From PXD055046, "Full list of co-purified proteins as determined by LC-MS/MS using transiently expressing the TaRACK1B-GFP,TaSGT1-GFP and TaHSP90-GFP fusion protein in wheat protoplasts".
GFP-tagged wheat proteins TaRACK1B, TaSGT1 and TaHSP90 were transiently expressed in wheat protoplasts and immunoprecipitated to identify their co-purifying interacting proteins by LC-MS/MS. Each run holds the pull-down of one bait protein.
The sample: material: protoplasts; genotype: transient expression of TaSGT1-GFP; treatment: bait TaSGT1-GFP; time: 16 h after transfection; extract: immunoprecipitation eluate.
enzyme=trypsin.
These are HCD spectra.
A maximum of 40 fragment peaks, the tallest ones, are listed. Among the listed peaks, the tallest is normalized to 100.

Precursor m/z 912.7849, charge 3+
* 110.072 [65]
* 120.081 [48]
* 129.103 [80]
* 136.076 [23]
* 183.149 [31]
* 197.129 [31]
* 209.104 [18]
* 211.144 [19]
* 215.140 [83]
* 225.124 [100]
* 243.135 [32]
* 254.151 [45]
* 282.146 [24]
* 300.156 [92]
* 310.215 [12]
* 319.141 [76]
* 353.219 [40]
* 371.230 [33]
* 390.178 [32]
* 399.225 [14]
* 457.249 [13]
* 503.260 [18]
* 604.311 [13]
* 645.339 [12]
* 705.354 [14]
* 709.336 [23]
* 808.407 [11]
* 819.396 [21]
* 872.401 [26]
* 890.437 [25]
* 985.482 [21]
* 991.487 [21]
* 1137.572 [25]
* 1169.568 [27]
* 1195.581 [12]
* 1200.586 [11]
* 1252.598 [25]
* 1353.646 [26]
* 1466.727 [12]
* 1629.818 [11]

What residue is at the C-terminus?
Tyrosine, symbol Y.

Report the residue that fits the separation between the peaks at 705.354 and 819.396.
The match is asparagine (N): gap 114.042, residue mass 114.043.

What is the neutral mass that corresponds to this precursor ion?
Neutral mass: 2735.333 Da; formula: (m/z − 1.00728) × 3.

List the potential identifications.
ELGVPIVM[+15.9949]HDYLTGGFTANTTLAHY
Probability: 90%
Not ruled out: ELGVP[+15.9949]IVMHDYLTGGFTANTTLAHY 5%
These differ only in where the modification sits.

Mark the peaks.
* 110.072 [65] imm. H
* 120.081 [48] imm. F
* 129.103 [80] ?
* 136.076 [23] imm. Y
* 183.149 [31] internal-PI-CO
* 197.129 [31] internal-VP
* 209.104 [18] internal-AH
* 211.144 [19] internal-PI
* 215.140 [83] a2
* 225.124 [100] b2-H2O
* 243.135 [32] b2
* 254.151 [45] internal-GVP
* 282.146 [24] b3-H2O
* 300.156 [92] b3
* 310.215 [12] internal-VPI
* 319.141 [76] y2
* 353.219 [40] ?
* 371.230 [33] a4
* 390.178 [32] y3
* 399.225 [14] b4
* 457.249 [13] internal-PIVM[+15.9949]
* 503.260 [18] y4
* 604.311 [13] y5
* 645.339 [12] ?
* 705.354 [14] y6
* 709.336 [23] internal-PIVM[+15.9949]HD
* 808.407 [11] ?
* 819.396 [21] y7
* 872.401 [26] ?
* 890.437 [25] y8
* 985.482 [21] ?
* 991.487 [21] y9
* 1137.572 [25] y21-CH4SO(2+)
* 1169.568 [27] y21(2+)
* 1195.581 [12] y11
* 1200.586 [11] ?
* 1252.598 [25] y12
* 1353.646 [26] y13
* 1466.727 [12] y14
* 1629.818 [11] ?